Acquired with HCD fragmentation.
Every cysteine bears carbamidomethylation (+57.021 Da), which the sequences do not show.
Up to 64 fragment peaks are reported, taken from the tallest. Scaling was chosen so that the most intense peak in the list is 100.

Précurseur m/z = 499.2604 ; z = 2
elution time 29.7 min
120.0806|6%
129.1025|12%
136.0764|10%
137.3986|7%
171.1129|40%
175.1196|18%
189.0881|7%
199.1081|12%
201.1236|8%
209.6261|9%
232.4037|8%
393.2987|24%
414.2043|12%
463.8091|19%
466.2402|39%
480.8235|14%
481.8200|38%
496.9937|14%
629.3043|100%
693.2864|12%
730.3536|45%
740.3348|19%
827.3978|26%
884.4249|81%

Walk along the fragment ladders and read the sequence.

Precursor m/z 499.2604, charge 2+, neutral mass 996.506 Da.

The y ladder begins at 19.018 (water plus a proton) and is read from the C-terminus:
y1 175.1196: +156.1018 = R
y3 466.2402: +291.1206 = maybe Q + Y; order not shown
y4 629.3043: +163.0641 = Y
y5 730.3536: +101.0493 = T
y6 827.3978: +97.0442 = P
y7 884.4249: +57.0271 = G
Whole peptide (MH+) minus the last y ion: 113.09 = L/I

These singly charged ions give only part of the sequence: LGPTY[gap 291.1206]R. L stands for leucine or isoleucine, which have the same mass.

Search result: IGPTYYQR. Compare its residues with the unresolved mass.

Gap 291.1206 -> YQ (291.122)
The whole peptide comes to 996.503 Da, against 996.506 measured.

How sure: secure
Explained peaks:
175.1196 → y1+ +R
466.2402 → y3+ +YQ
629.3043 → y4+ +Y
730.3536 → y5+ +T
827.3978 → y6+ +P
414.2043 → y6++
884.4249 → y7+ +G
171.1129 → b2+ +IG
199.1081 → internal PT
136.0764 → Imm-Y